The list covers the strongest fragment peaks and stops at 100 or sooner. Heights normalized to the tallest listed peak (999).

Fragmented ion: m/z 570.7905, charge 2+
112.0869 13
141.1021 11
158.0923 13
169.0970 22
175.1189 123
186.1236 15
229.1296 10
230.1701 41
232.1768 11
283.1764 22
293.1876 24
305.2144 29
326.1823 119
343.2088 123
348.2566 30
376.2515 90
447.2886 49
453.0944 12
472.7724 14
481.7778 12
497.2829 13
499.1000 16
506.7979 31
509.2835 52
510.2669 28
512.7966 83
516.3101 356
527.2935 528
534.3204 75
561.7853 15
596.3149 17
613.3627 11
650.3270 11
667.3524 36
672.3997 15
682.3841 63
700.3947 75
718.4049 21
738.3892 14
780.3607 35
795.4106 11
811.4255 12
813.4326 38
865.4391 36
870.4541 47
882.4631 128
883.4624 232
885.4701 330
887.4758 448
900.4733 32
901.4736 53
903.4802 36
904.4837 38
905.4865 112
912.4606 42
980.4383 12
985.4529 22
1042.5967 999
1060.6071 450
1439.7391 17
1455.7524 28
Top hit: (tmtpro)-AAS(ph)PSPAR, probability 99%
Elemental formula: C39[13C]7H79N12[15N]2O17P; Mass error: +0.3 ppm; Backbone bonds with an ion: 5 of 7; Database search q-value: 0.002; Species: Mus musculus; Precursor neutral mass: 1139.566 Da
Marked peaks:
* 527.29 = y5
* 516.31 = b3-H3PO4
* 175.12 = y1
* 343.21 = y3
* 326.18 = y3-NH3
* 376.25 = b1
* 700.39 = b5-H3PO4
* 509.28 = y5-H2O
* 447.29 = b2
* 667.35 = y7-H3PO4
* 780.36 = b5-H2O
* 348.26 = a1
* 305.21 = tag ion
* 510.27 = y5-NH3
* 596.31 = y6-H3PO4
* 561.79 = p-H2O 2+
* 158.09 = y1-NH3
* 112.09 = Imm-R-NH3
* 613.36 = b4-H3PO4
* 229.13 = y2-NH3

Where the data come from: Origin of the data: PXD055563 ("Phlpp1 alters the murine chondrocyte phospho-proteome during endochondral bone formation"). Sample source (organism): Mus musculus. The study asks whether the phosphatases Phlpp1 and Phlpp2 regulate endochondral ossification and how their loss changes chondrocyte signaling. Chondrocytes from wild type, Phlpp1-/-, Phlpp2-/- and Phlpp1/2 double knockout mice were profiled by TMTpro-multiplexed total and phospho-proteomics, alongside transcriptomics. Sample conditions: material: chondrocytes; extract: phosphopeptide enriched (Fe-NTA); fraction: 10. Digest: trypsin. What were the spectra measured on? Orbitrap Fusion Lumos.